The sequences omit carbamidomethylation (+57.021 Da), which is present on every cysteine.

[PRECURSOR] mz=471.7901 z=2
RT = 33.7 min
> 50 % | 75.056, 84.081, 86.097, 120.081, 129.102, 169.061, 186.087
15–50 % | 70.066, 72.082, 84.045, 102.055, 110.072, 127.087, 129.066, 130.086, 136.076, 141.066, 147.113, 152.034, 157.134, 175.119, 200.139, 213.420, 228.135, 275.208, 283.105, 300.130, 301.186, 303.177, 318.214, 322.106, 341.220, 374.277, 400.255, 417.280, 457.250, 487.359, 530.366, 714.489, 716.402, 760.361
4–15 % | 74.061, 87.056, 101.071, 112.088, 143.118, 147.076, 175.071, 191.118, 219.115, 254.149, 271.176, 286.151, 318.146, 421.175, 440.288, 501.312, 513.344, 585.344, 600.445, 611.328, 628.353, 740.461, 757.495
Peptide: GQNLLVK[+43.0058]K (90%)
PTMs: carbamylation on K7
Formula: C41H75N13O12
Calculated mass: 941.5658 Da
Precursor error: -0.2 ppm
Explained intensity: 49%
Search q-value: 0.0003
Protein match: Calreticulin (DPMN_030533, A0A9D4RI67)
Residues: 153-160
Observed mass: 941.566 Da
Order taken from the database: G1-Q2
Interpreted peaks:
y1 147.113
y2 318.214
y3 417.280
y4 530.366
y6 757.495
b2 186.087
b3 300.130
y1-H2O 129.102
y1-NH3 130.086
y2-NH3 301.186
y3-NH3 400.255
y4-NH3 513.344
y6-NH3 740.461
b2-NH3 169.061
b3-NH3 283.105
internal NLL 341.220
internal NLLV 440.288
imm(V) 72.082
imm(Q-NH3) 84.045
imm(K-NH3) 84.081
imm(L/I) 86.097
imm(N) 87.056
imm(Q) 101.071

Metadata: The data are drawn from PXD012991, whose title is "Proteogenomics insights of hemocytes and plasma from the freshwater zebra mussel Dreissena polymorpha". The sample was obtained from Dreissena polymorpha. Peptides were generated by digestion with trypsin. Data acquired on Q Exactive.